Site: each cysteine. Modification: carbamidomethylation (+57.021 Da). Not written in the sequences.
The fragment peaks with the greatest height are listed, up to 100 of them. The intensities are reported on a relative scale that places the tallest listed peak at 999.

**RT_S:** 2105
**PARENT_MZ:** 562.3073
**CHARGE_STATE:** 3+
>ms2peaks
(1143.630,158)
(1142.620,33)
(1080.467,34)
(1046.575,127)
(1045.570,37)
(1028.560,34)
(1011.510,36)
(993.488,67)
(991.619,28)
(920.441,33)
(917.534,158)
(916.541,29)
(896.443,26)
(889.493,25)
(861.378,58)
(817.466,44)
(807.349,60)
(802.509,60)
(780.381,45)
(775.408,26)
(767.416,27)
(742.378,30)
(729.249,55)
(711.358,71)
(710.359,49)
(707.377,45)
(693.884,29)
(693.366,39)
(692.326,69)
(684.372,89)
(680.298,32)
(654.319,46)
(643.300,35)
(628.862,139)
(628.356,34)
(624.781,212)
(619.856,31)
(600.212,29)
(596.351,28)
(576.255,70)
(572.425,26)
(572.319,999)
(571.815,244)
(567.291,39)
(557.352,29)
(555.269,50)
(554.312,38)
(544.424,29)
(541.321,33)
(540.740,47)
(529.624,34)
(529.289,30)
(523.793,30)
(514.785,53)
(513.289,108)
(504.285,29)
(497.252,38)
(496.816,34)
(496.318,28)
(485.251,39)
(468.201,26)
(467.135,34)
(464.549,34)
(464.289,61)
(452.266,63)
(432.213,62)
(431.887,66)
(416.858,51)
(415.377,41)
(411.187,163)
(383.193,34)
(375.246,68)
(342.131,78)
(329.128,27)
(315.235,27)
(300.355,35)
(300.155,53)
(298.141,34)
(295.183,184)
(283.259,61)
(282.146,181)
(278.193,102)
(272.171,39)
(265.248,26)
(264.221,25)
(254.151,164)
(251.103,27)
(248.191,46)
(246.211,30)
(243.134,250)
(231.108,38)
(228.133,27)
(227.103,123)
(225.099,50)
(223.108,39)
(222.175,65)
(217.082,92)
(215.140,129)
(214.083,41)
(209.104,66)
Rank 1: EGLELPEDEEEK[Label:2H(4)]K[Label:2H(4)]K[Label:2H(4)]
Certainty: very strong, 99%
Mods: a SILAC label on K12, a SILAC label on K13 and a SILAC label on K14
Backbone bonds with an ion: 9 of 13
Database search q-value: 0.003
Measured neutral mass: 1683.900 Da
Residues the ladder does not order: E1-L3
Annotation: 265.248 (y2-H2O), 282.146 (b3-H2O), 283.259 (y2), 300.155 (b3), 342.131 (int. PED), 411.187 (b4-H2O), 415.377 (y3), 514.785 (y8-H2O²⁺), 523.793 (y8²⁺), 544.424 (y4), 572.319 (y9²⁺), 600.212 (int. PEDEE), 619.856 (y10-H2O²⁺), 628.862 (y10²⁺), 684.372 (y11-H2O²⁺), 802.509 (y6), 917.534 (y7), 1028.560 (y8-H2O), 1046.575 (y8), 1143.630 (y9)

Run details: Species: Homo sapiens. Conditions of this sample: strain: Jurkat (CD22BBz CAR clone) co-incubated with NALM6; material: cells; time: 15 min co-incubation; extract: phosphopeptides (TiO2 and Fe-NTA enrichment); fraction: high pH fraction 6. The proteins were cleaved with trypsin. Spectra were acquired by HCD fragmentation; the instrument was Q Exactive HF-X.